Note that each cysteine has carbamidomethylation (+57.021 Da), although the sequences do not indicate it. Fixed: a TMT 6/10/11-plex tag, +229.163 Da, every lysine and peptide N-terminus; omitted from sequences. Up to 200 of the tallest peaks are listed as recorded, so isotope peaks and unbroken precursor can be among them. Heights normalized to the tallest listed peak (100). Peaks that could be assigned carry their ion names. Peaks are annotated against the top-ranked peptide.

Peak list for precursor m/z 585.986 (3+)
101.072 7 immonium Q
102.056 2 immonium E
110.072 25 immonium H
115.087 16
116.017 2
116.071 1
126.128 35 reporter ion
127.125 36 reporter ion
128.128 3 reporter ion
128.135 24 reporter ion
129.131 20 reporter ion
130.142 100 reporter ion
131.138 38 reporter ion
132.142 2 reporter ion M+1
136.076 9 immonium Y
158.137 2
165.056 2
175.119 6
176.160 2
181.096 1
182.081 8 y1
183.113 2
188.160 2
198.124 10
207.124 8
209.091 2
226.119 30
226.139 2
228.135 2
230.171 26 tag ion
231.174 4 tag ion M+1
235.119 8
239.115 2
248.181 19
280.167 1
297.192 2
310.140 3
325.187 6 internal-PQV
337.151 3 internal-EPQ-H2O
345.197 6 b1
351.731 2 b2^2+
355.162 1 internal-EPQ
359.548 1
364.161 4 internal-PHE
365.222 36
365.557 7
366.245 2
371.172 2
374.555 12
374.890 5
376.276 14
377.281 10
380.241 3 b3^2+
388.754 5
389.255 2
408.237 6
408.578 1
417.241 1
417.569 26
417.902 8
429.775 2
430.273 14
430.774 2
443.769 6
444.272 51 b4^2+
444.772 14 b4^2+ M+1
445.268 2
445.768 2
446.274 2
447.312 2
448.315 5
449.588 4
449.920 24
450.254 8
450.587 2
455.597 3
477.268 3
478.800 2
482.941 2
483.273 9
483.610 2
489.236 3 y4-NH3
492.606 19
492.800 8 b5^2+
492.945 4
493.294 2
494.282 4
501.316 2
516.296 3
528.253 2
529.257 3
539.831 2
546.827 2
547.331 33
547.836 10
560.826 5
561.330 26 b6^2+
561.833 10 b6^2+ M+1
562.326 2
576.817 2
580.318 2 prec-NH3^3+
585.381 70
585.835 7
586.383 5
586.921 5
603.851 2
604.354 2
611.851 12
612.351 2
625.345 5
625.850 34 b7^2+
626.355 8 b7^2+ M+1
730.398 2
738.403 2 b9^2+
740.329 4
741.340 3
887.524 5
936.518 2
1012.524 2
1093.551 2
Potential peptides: {"DKGQPHEPQVY": 0.99}
Mods: only the fixed ones
Chemical formula: C73[13C]8H124N18[15N]2O23
Intensity explained: 47%
Backbone bonds with an ion: 9 of 10
Source protein: Ig-like domain-containing protein (A0ABI7Y1J8)
Neutral mass: 1754.936 Da
Termini: one end was not made by the enzyme
Order not shown by the fragments: P8-Q9

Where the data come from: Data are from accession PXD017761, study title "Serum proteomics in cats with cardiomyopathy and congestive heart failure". The biological material was derived from Felis catus. Digestion of the proteins employed trypsin. The spectra were recorded on Q Exactive.